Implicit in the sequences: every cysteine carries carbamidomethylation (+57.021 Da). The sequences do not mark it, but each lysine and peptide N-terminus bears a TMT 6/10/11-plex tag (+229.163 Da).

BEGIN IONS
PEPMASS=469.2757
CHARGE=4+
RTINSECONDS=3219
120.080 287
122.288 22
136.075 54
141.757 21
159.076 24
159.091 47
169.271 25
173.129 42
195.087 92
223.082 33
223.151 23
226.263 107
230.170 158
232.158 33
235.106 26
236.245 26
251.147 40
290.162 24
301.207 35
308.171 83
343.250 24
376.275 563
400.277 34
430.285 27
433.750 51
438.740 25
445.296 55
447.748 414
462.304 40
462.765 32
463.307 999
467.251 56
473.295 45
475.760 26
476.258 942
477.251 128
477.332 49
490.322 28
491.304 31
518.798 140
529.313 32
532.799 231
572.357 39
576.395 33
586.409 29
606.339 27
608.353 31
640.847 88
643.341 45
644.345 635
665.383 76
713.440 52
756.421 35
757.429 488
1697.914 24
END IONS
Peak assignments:
  376.28 y1 +K
  463.31 y2 +S
  232.16 y2++
  576.40 y3 +L
  301.21 b1 +A
  400.28 b2 +V
  529.31 b3 +E
  644.35 b4 +D
  757.43 b5 +I
  447.75 b6++ +H
  476.26 b7++ +G
  532.80 b8++ +L
  606.34 b9++ +F
  445.30 y2-H2O
  223.15 y2-H2O++
  438.74 b6-H2O++
  467.25 b7-H2O++
  640.85 b10-H2O++
  195.09 internal HG
  235.11 internal FS
  308.17 internal IHG
  120.08 imm(F)
  230.17 tag ion
Interpretation: AVEDIHGLFSLSK, 99%
Modifications: only the fixed ones
Formula: C80[13C]8H142N18[15N]2O24
Calculated mass: 1873.0715 Da
Intensity explained: 79%
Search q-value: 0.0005
Protein match: Eukaryotic translation initiation factor 3 subunit A (EIF3A, Q14152)
Protein's organism: Homo sapiens

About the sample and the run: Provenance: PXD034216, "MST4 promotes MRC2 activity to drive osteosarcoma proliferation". The material is from Homo sapiens. Sample conditions: strain: SaOS-2; material: osteosarcoma cells; tmt mix: MST4 overexpression and empty vector control, three replicates each. Enzyme: trypsin. Recorded with HCD fragmentation (instrument: Orbitrap Fusion).